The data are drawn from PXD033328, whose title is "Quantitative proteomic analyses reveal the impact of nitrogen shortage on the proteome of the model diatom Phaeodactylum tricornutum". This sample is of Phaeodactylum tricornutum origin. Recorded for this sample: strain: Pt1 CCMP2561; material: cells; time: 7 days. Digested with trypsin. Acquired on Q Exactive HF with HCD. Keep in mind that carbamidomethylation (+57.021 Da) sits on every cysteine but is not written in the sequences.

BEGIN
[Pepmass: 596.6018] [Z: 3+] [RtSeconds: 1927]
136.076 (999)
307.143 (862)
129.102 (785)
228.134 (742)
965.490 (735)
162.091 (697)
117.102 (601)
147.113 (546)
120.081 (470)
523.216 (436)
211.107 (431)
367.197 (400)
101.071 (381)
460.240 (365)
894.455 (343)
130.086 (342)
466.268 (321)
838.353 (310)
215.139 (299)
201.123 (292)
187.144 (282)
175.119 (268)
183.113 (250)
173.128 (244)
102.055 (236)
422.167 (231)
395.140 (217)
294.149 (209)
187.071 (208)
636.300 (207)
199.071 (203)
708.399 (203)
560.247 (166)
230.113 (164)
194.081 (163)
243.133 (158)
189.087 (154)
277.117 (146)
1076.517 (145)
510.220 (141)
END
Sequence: VTQCAYVQSDLTDCK
ID confidence: 99%
Other contenders: -
Chemical formula: C73H118N20O28S2
Source protein: malate dehydrogenase (PTTT1_LOCUS33336, A0A8J9SQU9)
Measured neutral mass: 1786.784 Da
Stretches of unproven order: V1-T2, Q3-A5, Y6-Q8, S9-D10
Assigned peaks: 101.071 imm. Q, 129.102 y1-H2O, 130.086 y1-NH3, 136.076 imm. Y, 147.113 y1, 173.128 a2, 183.113 b2-H2O, 201.123 b2, 307.143 y2, 422.167 y3, 523.216 y4, 560.247 b5, 636.300 y5, 838.353 y7